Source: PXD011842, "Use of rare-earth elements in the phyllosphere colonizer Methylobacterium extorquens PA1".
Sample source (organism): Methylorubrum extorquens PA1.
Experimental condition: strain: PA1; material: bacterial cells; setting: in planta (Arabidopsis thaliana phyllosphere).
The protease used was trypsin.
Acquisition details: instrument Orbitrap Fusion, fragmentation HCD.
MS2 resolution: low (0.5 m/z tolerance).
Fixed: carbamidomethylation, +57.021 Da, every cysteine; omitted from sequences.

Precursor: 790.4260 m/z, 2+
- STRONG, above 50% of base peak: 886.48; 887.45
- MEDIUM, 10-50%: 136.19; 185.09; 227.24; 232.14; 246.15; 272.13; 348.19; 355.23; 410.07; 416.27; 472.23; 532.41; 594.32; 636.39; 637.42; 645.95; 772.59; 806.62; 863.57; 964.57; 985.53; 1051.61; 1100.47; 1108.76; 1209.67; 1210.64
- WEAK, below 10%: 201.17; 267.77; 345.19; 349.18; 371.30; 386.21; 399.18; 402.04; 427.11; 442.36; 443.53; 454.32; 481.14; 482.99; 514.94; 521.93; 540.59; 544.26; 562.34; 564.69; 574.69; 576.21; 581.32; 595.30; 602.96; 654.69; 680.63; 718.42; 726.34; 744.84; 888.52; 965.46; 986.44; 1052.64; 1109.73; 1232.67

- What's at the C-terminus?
  Arginine [R].

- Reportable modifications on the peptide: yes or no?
  No, there is none to report.

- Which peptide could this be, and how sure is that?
  SALVTGSTGGIGYAVAR
Assignment confidence: firm, 99%
Close rivals: nothing close

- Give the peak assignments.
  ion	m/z
Y immonium	136.19
y2	246.15
b3	272.13
y3	345.19
b4	371.30
y4-NH3	399.18
y4	416.27
b5-H2O	454.32
b5	472.23
y10²⁺	482.99
y5-NH3	562.34
y6	636.39
y6 13C	637.42
y14-H2O²⁺	645.95
y8	806.62
y9	863.57
y10	964.57
y10 13C	965.46
y11	1051.61
y11 13C	1052.64
y12	1108.76
y12 13C	1109.73
y13	1209.67
y13 13C	1210.64

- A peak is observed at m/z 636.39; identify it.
  Peak m/z 636.39 -> y6: the last 6 residues (GYAVAR), charge 1+.

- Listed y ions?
  y2, y3, y4, y6, y8, y9, y10, y11, y12 and y13.

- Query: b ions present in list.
  b3, b4 and b5.

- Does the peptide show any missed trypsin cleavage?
  There are none.